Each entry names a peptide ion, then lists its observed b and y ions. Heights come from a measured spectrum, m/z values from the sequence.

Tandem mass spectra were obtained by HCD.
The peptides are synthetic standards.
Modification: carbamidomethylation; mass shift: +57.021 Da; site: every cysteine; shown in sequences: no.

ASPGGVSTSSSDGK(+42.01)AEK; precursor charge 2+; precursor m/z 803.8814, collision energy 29
(147.113,3) y1, (276.155,1) y2, (347.193,3) y3, (469.241,5) b6, (517.298,1) y4, (574.320,9) y5
(689.346,5) y6, (724.847,100) y15(2+), (768.363,4) y16(2+), (776.378,5) y7, (863.411,6) y8, (950.443,11) y9
(1051.490,10) y10, (1138.522,31) y11, (1237.591,3) y12, (1294.612,2) y13, (1351.634,5) y14

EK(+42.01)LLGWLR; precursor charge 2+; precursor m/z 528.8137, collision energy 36
(175.119,23) y1, (288.203,11) y2, (300.155,25) b2, (413.239,9) b3, (474.282,10) y3, (531.304,94) y4
(644.388,88) y5, (757.472,100) y6, (927.577,3) y7

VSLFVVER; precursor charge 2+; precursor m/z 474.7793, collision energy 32
(175.119,26) y1, (187.108,23) b2, (300.192,2) b3, (304.162,5) y2, (325.187,2) y5(2+), (403.230,29) y3
(447.260,4) b4, (502.298,65) y4, (649.367,100) y5, (762.451,54) y6, (849.483,64) y7

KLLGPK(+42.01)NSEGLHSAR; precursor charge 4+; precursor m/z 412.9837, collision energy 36
(175.119,30) y1, (214.122,1) y6(3+), (235.627,56) y4(2+), (242.186,10) b2, (246.156,14) y2, (292.169,7) y5(2+)
(320.680,25) y6(2+), (333.188,91) y3, (355.270,23) b3, (385.201,7) y7(2+), (412.292,43) b4, (428.717,18) y8(2+)
(432.221,2) y12(3+), (470.247,100) y4, (485.739,8) y9(2+), (509.345,7) b5, (570.791,1) y10(2+), (583.331,19) y5
(640.353,75) y6, (679.450,4) b6, (769.395,23) y7, (856.427,18) y8, (970.470,8) y9

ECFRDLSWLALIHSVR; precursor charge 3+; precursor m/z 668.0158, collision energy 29
(175.119,10) y1, (249.643,23) y4(2+), (274.187,3) y2, (306.185,16) y5(2+), (361.219,23) y3, (362.727,16) y6(2+)
(398.245,23) y7(2+), (454.787,13) y8(2+), (498.278,84) y4, (547.740,19) b8(2+), (547.827,6) y9(2+), (604.282,19) b9(2+)
(611.362,68) y5, (639.800,19) b10(2+), (696.342,3) b11(2+), (724.446,58) y6, (795.484,100) y7, (821.361,6) b6
(908.393,32) b7, (908.568,23) y8, (1094.472,48) b8, (1207.556,10) b9, (1278.594,26) b10, (1391.678,10) b11
(1504.762,6) b12

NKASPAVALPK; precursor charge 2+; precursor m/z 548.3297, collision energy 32
(147.113,9) y1, (243.145,30) b2, (244.166,100) y2, (314.182,27) b3, (334.690,4) b7(2+), (348.226,2) y7(2+)
(357.250,12) y3, (370.208,4) b8(2+), (401.214,17) b4, (428.287,9) y4, (491.308,15) y10(2+), (498.267,4) b5
(527.355,4) y5, (569.304,4) b6, (598.392,2) y6, (668.373,7) b7, (695.445,36) y7, (739.410,12) b8
(782.477,46) y8, (852.494,21) b9, (853.514,70) y9

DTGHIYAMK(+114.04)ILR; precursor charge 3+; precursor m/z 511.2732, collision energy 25
(175.119,35) y1, (201.147,2) y3(2+), (217.082,12) b2, (288.203,49) y2, (322.216,36) y4(2+), (344.158,4) b6(2+)
(379.677,10) b7(2+), (387.736,54) y5(2+), (401.287,100) y3, (411.162,13) b4, (423.255,17) y6(2+), (504.787,9) y7(2+)
(524.246,20) b5, (561.329,4) y8(2+), (566.266,34) b9(2+), (622.808,11) b10(2+), (629.858,12) y9(2+), (643.425,66) y4
(658.369,52) y10(2+), (679.350,8) b11(2+), (687.310,27) b6, (708.893,4) y11(2+), (758.347,66) b7, (774.465,19) y5
(845.503,10) y6, (889.387,32) b8, (1008.566,5) y7, (1121.650,2) y8, (1131.525,3) b9